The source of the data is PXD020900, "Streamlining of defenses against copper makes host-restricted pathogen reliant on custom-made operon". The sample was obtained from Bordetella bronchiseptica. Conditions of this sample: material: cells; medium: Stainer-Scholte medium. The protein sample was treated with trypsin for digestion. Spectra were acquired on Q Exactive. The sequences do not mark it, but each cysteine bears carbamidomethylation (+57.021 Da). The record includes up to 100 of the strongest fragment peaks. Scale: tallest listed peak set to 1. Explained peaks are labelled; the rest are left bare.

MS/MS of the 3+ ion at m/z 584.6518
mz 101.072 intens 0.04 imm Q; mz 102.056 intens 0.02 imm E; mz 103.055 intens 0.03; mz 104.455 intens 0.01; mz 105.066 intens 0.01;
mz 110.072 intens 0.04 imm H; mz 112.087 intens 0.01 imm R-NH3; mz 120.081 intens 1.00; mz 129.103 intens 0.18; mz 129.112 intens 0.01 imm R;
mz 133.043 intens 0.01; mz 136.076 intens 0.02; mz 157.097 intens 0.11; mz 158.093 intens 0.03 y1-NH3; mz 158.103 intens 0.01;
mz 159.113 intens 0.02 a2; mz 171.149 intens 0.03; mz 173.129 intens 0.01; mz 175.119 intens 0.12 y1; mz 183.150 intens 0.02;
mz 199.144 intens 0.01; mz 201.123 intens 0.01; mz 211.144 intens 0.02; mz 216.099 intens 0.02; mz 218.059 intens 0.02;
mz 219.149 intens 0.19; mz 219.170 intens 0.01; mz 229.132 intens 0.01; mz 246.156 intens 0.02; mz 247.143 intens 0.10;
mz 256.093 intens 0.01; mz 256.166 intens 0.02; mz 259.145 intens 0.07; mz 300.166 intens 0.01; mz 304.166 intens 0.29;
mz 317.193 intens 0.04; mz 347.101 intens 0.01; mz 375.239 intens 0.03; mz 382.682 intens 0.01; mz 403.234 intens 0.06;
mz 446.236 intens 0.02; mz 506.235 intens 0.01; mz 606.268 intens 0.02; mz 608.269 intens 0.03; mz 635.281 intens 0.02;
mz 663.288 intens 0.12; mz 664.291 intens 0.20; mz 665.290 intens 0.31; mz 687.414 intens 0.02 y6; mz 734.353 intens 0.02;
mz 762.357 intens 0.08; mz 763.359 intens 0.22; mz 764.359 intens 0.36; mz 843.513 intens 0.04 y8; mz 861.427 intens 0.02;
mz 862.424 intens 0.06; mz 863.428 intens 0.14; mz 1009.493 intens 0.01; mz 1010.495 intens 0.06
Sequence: VSQLSEQHGVSLNVVR (60%)